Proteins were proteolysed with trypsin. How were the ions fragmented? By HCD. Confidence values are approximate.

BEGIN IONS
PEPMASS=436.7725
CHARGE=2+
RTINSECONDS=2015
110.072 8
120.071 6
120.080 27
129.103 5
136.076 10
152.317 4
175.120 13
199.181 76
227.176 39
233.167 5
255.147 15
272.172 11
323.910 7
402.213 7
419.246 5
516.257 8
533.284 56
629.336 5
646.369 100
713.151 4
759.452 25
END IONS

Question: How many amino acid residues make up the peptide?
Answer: Length: 7 residues.

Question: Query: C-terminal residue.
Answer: The residue is arginine (R).

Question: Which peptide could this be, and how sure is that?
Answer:
  LLINFPR (prob. 0.99)

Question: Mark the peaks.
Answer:
646.37 → y5
199.18 → a2
533.28 → y4
227.18 → b2
120.08 → imm(F)
759.45 → y6
255.15 → y2-NH3
175.12 → y1
272.17 → y2
516.26 → y4-NH3
402.21 → y3-NH3
629.34 → y5-NH3

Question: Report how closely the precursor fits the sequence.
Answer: Calculated m/z 436.7713 implies an error of +2.8 ppm.

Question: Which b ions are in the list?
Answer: b2.

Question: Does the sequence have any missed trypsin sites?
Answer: Count: 0.